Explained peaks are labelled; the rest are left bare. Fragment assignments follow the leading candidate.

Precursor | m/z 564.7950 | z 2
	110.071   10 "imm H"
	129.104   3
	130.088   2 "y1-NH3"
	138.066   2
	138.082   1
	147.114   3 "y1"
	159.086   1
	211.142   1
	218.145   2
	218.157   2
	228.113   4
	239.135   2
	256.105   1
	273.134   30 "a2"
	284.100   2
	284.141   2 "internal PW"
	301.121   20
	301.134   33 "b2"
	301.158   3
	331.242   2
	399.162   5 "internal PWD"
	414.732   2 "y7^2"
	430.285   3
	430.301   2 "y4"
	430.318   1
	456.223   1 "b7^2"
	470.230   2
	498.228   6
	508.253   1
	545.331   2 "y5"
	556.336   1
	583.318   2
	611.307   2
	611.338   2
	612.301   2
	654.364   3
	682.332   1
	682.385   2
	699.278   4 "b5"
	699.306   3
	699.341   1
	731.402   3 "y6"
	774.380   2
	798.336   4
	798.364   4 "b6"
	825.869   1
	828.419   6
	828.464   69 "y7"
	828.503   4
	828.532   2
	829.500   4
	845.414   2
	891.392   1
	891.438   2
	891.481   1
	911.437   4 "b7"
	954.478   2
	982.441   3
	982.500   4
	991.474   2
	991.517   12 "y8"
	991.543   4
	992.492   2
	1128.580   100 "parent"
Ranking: {"HYPWDVLAK": "very strong"}
Molecular formula: C55H77N13O13
Calculated mass: 1127.5764 Da
Cleavages seen: 8 of 8
Protein: Peptidase M60 domain-containing protein (X801_06948, A0A1S8WRW9)
Location: 87-95
Species: Opisthorchis viverrini
Observed mass: 1127.575 Da

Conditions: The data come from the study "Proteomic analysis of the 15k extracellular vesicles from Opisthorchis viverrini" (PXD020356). Organism of origin: Opisthorchis viverrini. The sample: material: extracellular vesicles pelleting at 15,000 g (microvesicles); extract: EV cargo (luminal) proteins. Protease used: trypsin. Acquisition instrument: TripleTOF 6600.